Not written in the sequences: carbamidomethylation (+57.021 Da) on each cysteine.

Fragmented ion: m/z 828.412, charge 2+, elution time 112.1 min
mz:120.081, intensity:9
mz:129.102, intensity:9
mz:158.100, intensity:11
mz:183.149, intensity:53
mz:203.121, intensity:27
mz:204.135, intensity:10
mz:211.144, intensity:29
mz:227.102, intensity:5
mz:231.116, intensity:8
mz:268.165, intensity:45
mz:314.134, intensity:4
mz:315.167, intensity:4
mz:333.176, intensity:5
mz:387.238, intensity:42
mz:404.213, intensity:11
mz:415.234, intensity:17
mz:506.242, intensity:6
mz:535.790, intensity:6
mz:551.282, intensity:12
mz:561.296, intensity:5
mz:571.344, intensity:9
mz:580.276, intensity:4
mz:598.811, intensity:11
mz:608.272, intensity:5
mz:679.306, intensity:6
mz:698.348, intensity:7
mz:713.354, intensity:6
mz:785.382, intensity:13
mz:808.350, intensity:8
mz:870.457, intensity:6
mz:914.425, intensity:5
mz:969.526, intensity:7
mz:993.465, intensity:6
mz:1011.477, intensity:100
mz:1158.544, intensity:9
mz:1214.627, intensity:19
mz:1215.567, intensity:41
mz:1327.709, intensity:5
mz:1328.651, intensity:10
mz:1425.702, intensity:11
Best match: MVPLGFPESFFAEGK (confidence 99%)
Elemental formula: C79H114N16O21S; Explained intensity: 78%; Order not shown by the fragments: M1-V2, G14-K15
Assigned peaks:
mz:120.081, intensity:9, assignment:imm(F)
mz:129.102, intensity:9, assignment:y(1)-H2O+
mz:158.100, intensity:11, assignment:none
mz:183.149, intensity:53, assignment:int. PL-CO
mz:203.121, intensity:27, assignment:a(2)+
mz:204.135, intensity:10, assignment:y(2)+
mz:211.144, intensity:29, assignment:int. PL
mz:227.102, intensity:5, assignment:int. PE
mz:231.116, intensity:8, assignment:b(2)+
mz:268.165, intensity:45, assignment:int. PLG
mz:314.134, intensity:4, assignment:int. PES
mz:315.167, intensity:4, assignment:y(3)-H2O+
mz:333.176, intensity:5, assignment:y(3)+
mz:387.238, intensity:42, assignment:none
mz:404.213, intensity:11, assignment:y(4)+
mz:415.234, intensity:17, assignment:int. PLGF
mz:506.242, intensity:6, assignment:y(9)++
mz:535.790, intensity:6, assignment:none
mz:551.282, intensity:12, assignment:y(5)+
mz:561.296, intensity:5, assignment:none
mz:571.344, intensity:9, assignment:none
mz:580.276, intensity:4, assignment:none
mz:598.811, intensity:11, assignment:none
mz:608.272, intensity:5, assignment:int. PESFF
mz:679.306, intensity:6, assignment:int. PESFFA
mz:698.348, intensity:7, assignment:y(6)+
mz:713.354, intensity:6, assignment:y(13)++
mz:785.382, intensity:13, assignment:y(7)+
mz:808.350, intensity:8, assignment:none
mz:870.457, intensity:6, assignment:none
mz:914.425, intensity:5, assignment:y(8)+
mz:969.526, intensity:7, assignment:none
mz:993.465, intensity:6, assignment:y(9)-H2O+
mz:1011.477, intensity:100, assignment:y(9)+
mz:1158.544, intensity:9, assignment:y(10)+
mz:1214.627, intensity:19, assignment:none
mz:1215.567, intensity:41, assignment:y(11)+
mz:1327.709, intensity:5, assignment:none
mz:1328.651, intensity:10, assignment:y(12)+
mz:1425.702, intensity:11, assignment:y(13)+

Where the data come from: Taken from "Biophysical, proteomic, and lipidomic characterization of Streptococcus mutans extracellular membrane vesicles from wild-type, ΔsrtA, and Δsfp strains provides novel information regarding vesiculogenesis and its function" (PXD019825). Sample species: Streptococcus mutans serotype C. Peptides were produced with trypsin as the protease. Instrument of acquisition: Q Exactive HF.